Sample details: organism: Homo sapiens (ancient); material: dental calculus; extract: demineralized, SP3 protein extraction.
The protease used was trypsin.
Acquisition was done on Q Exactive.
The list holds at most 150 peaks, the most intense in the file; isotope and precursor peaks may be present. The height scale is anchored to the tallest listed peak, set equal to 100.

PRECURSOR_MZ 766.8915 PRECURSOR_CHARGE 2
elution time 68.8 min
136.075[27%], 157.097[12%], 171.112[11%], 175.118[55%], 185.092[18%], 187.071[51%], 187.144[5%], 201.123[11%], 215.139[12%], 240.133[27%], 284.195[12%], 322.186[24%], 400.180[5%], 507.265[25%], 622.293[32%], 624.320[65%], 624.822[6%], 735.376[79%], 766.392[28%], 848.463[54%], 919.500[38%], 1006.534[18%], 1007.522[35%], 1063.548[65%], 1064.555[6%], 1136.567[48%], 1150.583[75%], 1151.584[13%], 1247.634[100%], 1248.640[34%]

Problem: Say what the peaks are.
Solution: 175.12: y1+ +R, 507.27: y4+ +QFG, 622.29: y5+ +D, 735.38: y6+ +L, 848.46: y7+ +I, 919.50: y8+ +A, 1006.53: y9+ +S, 1063.55: y10+ +G, 1150.58: y11+ +S, 1247.63: y12+ +P, 624.32: y12++, 187.07: b2+ +EG, 157.10: int. GV, 185.09: int. PS, 400.18: int. PSGSA, 624.82: y12++ 13C, 1064.56: y10+ 13C, 1151.58: y11+ 13C, 1248.64: y12+ 13C

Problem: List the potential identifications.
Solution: {"EGVPSGSAILDQFGR": "99%"}

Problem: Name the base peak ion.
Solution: m/z 1247.634 is y12+: the last 12 residues (PSGSAILDQFGR), charge 1+.

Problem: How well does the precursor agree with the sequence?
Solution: The computed m/z is 766.8888; the error is therefore +3.5 ppm.